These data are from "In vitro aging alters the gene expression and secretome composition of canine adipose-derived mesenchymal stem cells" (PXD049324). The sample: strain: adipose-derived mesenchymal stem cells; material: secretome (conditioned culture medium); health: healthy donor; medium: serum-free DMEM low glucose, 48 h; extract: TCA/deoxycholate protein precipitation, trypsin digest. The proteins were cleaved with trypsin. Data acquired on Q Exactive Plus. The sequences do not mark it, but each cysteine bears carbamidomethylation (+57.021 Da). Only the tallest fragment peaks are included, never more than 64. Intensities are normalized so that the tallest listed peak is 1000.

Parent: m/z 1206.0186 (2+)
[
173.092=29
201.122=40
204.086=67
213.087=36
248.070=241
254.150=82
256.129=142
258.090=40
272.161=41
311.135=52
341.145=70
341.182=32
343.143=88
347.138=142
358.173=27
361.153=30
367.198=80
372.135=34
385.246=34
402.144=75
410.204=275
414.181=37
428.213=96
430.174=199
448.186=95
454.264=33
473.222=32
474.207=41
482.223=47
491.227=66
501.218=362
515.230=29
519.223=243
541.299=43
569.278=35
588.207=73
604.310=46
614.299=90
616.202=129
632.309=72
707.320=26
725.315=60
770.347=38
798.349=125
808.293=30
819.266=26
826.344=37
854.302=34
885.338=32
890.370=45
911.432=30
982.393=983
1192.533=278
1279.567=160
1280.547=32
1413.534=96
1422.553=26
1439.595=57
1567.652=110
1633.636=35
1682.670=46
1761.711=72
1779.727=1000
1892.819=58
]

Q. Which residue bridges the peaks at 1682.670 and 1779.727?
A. The residue matching the gap of 97.057 is proline (P), residue mass 97.053.

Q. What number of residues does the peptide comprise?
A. 21 amino acid residues.

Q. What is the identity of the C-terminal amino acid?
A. Lysine (K)

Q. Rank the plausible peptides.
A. SCVTAIPDQCSPLPCNEDGYK (confident)

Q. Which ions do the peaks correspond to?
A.
173.09	int(TA)
201.12	int(VT)
213.09	int(PD)
248.07	b2
254.15	int(VTA-H2O)
258.09	int(PC)
272.16	int(VTA)
341.15	int(PDQ)
343.14	int(CVT-H2O)
347.14	b3
361.15	int(CVT)
367.20	y3
372.14	int(PCN)
385.25	int(VTAI)
430.17	b4-H2O
448.19	b4
482.22	y4
491.23	a5
501.22	b5-H2O
519.22	b5
588.21	int(PDQCS)
604.31	a6
614.30	b6-H2O
616.20	int(PCNED)
632.31	b6
725.32	y6
885.34	y7
890.37	y15^2
982.39	y8
1192.53	y10
1279.57	y11
1422.55	y12-NH3
1439.60	y12
1567.65	y13
1682.67	y14
1761.71	y15-H2O
1779.73	y15
1892.82	y16

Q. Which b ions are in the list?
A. b2, b3, b4, b5 and b6.

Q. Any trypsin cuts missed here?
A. No missed cleavages.

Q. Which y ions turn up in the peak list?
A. y3, y4, y6, y7, y8, y10, y11, y12, y13, y14, y15 and y16.